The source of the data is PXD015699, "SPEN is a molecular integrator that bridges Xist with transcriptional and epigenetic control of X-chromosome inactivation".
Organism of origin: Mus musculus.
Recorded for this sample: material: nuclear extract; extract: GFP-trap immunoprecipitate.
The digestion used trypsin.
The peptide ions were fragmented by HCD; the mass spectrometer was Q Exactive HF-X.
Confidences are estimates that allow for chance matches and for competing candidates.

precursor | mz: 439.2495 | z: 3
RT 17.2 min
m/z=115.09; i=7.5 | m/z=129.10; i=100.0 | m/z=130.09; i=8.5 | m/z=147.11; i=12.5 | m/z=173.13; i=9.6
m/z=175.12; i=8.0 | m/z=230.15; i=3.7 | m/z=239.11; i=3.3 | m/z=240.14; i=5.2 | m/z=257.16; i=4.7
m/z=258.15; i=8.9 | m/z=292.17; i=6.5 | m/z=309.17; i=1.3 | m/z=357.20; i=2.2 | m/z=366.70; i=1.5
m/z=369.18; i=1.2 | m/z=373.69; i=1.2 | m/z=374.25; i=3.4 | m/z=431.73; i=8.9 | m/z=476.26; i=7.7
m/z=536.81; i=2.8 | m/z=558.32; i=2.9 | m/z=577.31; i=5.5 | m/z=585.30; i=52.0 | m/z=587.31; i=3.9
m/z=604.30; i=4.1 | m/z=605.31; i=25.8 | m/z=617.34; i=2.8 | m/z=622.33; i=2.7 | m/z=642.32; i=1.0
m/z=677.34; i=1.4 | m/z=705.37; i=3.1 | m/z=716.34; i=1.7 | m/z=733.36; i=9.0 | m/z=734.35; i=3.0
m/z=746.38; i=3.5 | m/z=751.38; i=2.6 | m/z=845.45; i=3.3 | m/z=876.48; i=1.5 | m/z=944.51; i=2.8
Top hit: AATKVVENEKAR
Assignment confidence: 0.90
Molecular formula: C55H98N18O19
Theoretical neutral mass: 1314.7256 Da
Error: +0.8 ppm
From protein: Telomeric repeat-binding factor 1 (Terf1, P70371)
Residues: 246-257
Measured neutral mass: 1314.727 Da
Residues whose order the peaks leave open: A1-T3, N8-E9, K10-A11
Ions assigned: {"y(1)": 175.12, "a(2)": 115.09, "y(6)": 746.38, "y(3)": 374.25, "y(7)": 845.45, "y(9)(2+)": 536.81, "y(5)": 617.34, "y(8)": 944.51, "y(5)(2+)": 309.17, "y(6)(2+)": 373.69}